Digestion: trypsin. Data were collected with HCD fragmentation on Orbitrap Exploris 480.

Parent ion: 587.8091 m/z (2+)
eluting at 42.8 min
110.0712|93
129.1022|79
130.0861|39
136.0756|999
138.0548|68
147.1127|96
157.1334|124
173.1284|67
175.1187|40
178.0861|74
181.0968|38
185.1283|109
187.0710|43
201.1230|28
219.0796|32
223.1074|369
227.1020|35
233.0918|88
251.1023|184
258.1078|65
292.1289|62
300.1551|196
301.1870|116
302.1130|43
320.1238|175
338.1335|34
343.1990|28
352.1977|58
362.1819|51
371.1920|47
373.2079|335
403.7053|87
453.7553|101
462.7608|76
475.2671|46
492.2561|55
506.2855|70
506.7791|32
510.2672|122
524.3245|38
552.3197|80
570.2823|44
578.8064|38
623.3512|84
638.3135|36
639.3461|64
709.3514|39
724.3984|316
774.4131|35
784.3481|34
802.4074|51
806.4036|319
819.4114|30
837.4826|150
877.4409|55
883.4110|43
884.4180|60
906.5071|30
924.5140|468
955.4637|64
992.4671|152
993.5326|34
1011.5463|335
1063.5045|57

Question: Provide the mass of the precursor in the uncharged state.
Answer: Result 1173.604 Da; calc: (m/z − 1.00728) × 2.

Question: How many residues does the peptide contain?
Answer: 10 residues.

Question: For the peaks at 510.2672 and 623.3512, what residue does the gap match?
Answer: Measured gap 113.0840 versus residue mass 113.0841: a match to leucine or isoleucine (L/I).

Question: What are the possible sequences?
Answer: YSSLTLHPEK (firm)

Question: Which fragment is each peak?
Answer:
147.1127	y1
373.2079	y3
510.2672	y4
623.3512	y5
724.3984	y6
837.4826	y7
924.5140	y8
462.7608	y8(2+)
1011.5463	y9
251.1023	b2
338.1335	b3
802.4074	b7
129.1022	y1-H2O
130.0861	y1-NH3
492.2561	y4-H2O
906.5071	y8-H2O
453.7553	y8-H2O(2+)
993.5326	y9-H2O
233.0918	b2-H2O
320.1238	b3-H2O
223.1074	a2
774.4131	a7
578.8064	precursor-H2O(2+)
173.1284	int(SL-CO)
201.1230	int(SL)
227.1020	int(PE)
352.1977	int(TLH)
110.0712	H immonium
136.0756	Y immonium
Likely also present: LADAPASSYPGK (2+), giving b2 185.1283, b3 300.1551, y3 301.1870, b4 371.1920, y6 638.3135, y7 709.3514, y8 806.4036, y9 877.4409, y10 992.4671, y11 1063.5045